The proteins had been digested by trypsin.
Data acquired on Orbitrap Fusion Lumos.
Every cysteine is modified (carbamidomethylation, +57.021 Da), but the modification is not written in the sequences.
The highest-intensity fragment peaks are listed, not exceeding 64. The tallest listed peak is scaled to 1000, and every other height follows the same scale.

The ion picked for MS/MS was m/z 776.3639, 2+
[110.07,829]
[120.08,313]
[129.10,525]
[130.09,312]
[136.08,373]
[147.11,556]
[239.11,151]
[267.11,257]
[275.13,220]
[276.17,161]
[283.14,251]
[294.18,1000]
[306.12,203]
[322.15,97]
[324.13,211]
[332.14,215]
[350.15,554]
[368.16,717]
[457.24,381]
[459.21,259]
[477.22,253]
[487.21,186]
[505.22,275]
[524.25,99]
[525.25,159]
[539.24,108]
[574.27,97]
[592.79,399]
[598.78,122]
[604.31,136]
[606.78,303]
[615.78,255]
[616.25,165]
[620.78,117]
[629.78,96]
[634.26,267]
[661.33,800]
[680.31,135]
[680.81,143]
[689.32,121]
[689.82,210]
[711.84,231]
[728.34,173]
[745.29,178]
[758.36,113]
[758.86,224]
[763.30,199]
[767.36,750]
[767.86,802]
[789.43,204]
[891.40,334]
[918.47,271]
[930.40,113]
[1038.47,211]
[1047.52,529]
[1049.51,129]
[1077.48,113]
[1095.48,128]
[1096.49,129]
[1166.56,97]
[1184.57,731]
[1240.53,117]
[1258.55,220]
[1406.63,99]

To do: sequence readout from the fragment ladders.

Precursor m/z = 776.3639, charge = 2+, neutral mass = 1550.713 Da.

Take water plus a proton (19.018) as the start and read the y series from the C-terminus:
y1 147.11: +128.09 = K
y2 294.18: +147.07 = F
y3 457.24: +163.06 = Y
y4 604.31: +147.07 = F
y6 789.43: +185.12 = a gap that fits G + K (order open)
y7 918.47: +129.04 = E
y8 1047.52: +129.05 = E
y9 1184.57: +137.05 = H
How far from the last y ion to MH+? 367.15 = an unassigned stretch

b ions in order from the N-terminus, measured from a proton (1.007):
b? 368.16: +367.15 = an unassigned stretch
b? 505.22: +137.06 = H
b? 634.26: +129.04 = E
b? 763.30: +129.04 = E
b? 891.40: +128.10 = K
b? 1095.48: +204.08 = a gap that fits F + G (order open)
b? 1258.55: +163.07 = Y
Gap from the last b ion to MH+ - H2O: 275.16 = a gap that fits F + K (order open)

Across the two ladders, b 891.40 to the complement of y 604.31: 57.02 = G

Reading, N- to C-terminus: {367.15}HEEKGFYFK (unresolved stretches are given as masses).

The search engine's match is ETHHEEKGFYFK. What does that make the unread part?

367.15 Da is ETH, whose residues add up to 367.149.
The whole peptide comes to 1550.715 Da, against 1550.713 measured.

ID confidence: 99%
Peak identities:
  110.07 H immonium
  120.08 F immonium
  129.10 y(1)-H2O
  130.09 y(1)-NH3
  136.08 Y immonium
  147.11 y(1)
  239.11 int TH
  267.11 int HE
  275.13 int HH
  276.17 y(2)-H2O
  294.18 y(2)
  350.15 b(3)-H2O
  368.16 b(3)
  457.24 y(3)
  477.22 a(4)
  487.21 b(4)-H2O
  505.22 b(4)
  524.25 int HEEK
  539.24 b(9)-H2O^2
  592.79 y(9)^2
  604.31 y(4)
  616.25 b(5)-H2O
  620.78 b(10)-H2O^2
  629.78 b(10)^2
  634.26 b(5)
  711.84 y(11)^2
  745.29 b(6)-H2O
  763.30 b(6)
  767.36 precursor-H2O^2
  767.86 precursor-H2O^2 13C
  789.43 y(6)
  891.40 b(7)
  918.47 y(7)
  930.40 b(8)-H2O
  1047.52 y(8)
  1077.48 b(9)-H2O
  1095.48 b(9)
  1096.49 b(9) 13C
  1166.56 y(9)-H2O
  1184.57 y(9)
  1240.53 b(10)-H2O
  1258.55 b(10)